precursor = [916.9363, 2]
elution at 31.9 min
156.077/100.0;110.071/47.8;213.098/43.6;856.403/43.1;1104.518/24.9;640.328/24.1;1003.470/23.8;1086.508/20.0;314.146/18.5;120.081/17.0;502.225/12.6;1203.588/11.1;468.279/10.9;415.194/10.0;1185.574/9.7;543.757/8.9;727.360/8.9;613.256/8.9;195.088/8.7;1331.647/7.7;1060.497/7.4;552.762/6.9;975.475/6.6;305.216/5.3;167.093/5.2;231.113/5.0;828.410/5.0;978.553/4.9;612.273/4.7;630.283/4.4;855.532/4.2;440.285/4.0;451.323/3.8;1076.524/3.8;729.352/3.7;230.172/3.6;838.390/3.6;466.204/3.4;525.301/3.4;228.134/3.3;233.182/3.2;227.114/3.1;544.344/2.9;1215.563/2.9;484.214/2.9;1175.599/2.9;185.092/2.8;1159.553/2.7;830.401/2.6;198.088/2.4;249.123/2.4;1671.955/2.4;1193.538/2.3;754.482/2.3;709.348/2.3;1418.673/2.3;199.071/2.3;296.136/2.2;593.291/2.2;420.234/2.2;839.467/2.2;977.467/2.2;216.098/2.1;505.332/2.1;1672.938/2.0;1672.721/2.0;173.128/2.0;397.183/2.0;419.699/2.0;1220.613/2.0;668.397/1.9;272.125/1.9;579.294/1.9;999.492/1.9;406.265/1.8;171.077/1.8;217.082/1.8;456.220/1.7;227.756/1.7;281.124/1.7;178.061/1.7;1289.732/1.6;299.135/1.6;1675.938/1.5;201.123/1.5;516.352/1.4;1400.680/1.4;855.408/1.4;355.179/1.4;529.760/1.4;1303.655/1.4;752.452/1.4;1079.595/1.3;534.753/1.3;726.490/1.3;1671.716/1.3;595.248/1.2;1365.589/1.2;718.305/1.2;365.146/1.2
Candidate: (+304.21)-YGDSEFTVQSTTGH
Reliability: high
Precursor mass error: +1.7 ppm | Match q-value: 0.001 | Protein's organism: Homo sapiens | Measured neutral mass: 1831.858 Da | Stretches of unproven order: none
Peak annotations: {"immonium H": 110.071, "immonium F": 120.081, "y1": 156.077, "internal-TV-CO": 173.128, "y2-H2O": 195.088, "internal-QS-H2O": 198.088, "internal-SE-H2O": 199.071, "internal-TV": 201.123, "y2": 213.098, "internal-QS": 216.098, "internal-SE": 217.082, "internal-VQ": 228.134, "internal-FT-H2O": 231.113, "internal-FT": 249.123, "y3-H2O": 296.136, "cleaved tag": 305.216, "y3": 314.146, "y4-H2O": 397.183, "y4": 415.194, "a1": 440.285, "b1": 468.279, "y5-H2O": 484.214, "y5": 502.225, "b2": 525.301, "y6-H2O": 612.273, "y6-NH3": 613.256, "y6": 630.283, "b3": 640.328, "b4-H2O": 709.348, "b4": 727.360, "y7": 729.352, "a5": 828.410, "y8": 830.401, "b5-H2O": 838.390, "b5": 856.403, "a6": 975.475, "y9": 977.467, "b6": 1003.470, "a7": 1076.524, "b7-H2O": 1086.508, "b7": 1104.518, "a8": 1175.599, "b8-H2O": 1185.574, "y11": 1193.538, "b8": 1203.588, "a9": 1303.655, "b9": 1331.647, "y13": 1365.589, "b10": 1418.673}

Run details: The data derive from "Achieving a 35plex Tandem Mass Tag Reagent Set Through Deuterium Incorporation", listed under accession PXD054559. The sample material stems from Homo sapiens. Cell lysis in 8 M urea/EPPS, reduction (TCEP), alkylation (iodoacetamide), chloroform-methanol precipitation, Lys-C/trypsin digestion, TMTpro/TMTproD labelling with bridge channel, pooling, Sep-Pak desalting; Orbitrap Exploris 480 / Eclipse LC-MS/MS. Recorded for this sample: material: cells. Protein cleavage by trypsin. For these spectra the fragmentation method was HCD.